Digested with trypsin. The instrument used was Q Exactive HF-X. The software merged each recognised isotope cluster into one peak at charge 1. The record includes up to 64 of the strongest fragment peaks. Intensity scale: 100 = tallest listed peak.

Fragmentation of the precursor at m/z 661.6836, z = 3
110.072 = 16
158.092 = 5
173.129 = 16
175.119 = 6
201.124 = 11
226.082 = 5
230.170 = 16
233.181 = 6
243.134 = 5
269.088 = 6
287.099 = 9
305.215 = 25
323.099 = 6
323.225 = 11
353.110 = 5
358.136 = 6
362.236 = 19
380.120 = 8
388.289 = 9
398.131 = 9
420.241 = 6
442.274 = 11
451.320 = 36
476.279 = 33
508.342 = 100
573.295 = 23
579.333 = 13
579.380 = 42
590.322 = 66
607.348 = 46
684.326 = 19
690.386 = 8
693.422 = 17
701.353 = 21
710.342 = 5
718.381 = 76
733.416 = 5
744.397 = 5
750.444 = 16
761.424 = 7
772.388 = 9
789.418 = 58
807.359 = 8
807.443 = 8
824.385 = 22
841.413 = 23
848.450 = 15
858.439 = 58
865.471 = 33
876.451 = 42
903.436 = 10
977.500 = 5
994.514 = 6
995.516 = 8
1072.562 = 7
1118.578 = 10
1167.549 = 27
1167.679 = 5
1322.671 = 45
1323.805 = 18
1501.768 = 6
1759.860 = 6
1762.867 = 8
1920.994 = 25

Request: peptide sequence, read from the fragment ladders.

The precursor appears at m/z 661.6836 with charge 3+; its neutral mass is 1982.029 Da.

Reading from the C-terminal end, the y series starts at water plus a proton (19.018):
y1 451.320: +432.302 = K(+304.21)
y2 508.342: +57.022 = G
y3 579.380: +71.038 = A
y4 693.422: +114.042 = N
y5 750.444: +57.022 = G
y6 865.471: +115.027 = possibly D
y7 994.514: +129.043 = E
End of the y ladder to MH+: 988.52 = an unresolved gap

Start at 1.007 (a proton) and follow the b series from the N-terminus:
b1 362.236: +361.229 = G with the terminal +304.21
b2 476.279: +114.043 = N
b3 590.322: +114.043 = N
b4 718.381: +128.059 = Q
b5 789.418: +71.037 = A
b6 876.451: +87.033 = S
b8 1118.578: +242.127 = perhaps E + L/I (order unknown)

Given the precursor mass, the b ion at 876.451 and the y ion at 994.514 break bonds that are 113.08 apart: L/I

That gives (+304.21)-GNNQASLE(115.027 Da)GNAGK(+304.21); these steps do not settle the rest. Leu and Ile weigh the same, so both are written L.

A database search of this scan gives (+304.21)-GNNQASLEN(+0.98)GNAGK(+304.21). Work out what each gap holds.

The gap of 115.027 is N(+0.98), calculated 115.027.
The whole peptide comes to 1982.031 Da, against 1982.029 measured.

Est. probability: 99%
Interpreted peaks: y1 451.320 | y2 508.342 | y3 579.380 | y4 693.422 | y5 750.444 | y6 865.471 | y7 994.514 | b1 362.236 | b2 476.279 | b3 590.322 | b4 718.381 | b5 789.418 | b6 876.451 | b8 1118.578 | y5-17 733.416 | y6-17 848.450 | b3-17 573.295 | b4-17 701.353 | b5-17 772.388 | b6-18 858.439 | a4 690.386 | a5 761.424 | internal-SL-28 173.129 | internal-SL 201.124 | internal-LE 243.134 | internal-N(+0.98)GN 287.099 | internal-N(+0.98)GNA 358.136 | tag ion 305.215